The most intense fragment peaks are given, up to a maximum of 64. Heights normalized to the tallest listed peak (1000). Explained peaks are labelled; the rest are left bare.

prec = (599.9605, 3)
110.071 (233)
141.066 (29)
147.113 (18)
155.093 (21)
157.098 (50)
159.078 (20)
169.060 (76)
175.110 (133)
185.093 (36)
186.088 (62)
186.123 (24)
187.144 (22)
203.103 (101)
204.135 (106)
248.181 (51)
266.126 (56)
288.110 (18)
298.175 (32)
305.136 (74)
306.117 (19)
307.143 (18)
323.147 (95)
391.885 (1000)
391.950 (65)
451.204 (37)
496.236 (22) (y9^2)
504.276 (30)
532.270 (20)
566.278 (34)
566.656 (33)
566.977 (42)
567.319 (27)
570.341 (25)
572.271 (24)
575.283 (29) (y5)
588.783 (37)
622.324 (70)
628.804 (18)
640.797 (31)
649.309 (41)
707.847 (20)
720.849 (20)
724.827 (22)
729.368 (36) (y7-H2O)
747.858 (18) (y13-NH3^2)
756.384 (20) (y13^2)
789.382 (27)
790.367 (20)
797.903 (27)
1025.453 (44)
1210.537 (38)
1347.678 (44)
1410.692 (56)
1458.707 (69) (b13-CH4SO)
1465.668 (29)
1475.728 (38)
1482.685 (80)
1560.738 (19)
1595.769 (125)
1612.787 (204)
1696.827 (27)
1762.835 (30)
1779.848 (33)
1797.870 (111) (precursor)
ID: [+42.0106]-MLFM[+15.9949]LIPM[+15.9949]ATGNQTR
Confidence in the match: 0.35
Runners-up: [+42.0106]-M[+15.9949]LFMLIPM[+15.9949]ATGNQTR (confidence 0.20)
Measured neutral mass: 1796.860 Da

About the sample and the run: Material from Mus musculus was analysed. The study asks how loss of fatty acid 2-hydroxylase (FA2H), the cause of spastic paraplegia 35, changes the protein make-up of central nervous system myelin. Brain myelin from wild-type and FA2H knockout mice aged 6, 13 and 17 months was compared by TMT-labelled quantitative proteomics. Digestion of the proteins employed trypsin. Analysis was carried out on LTQ Orbitrap Velos. Peaks come from MaxQuant's processed lists, in which most multiply charged fragments are given as 1+.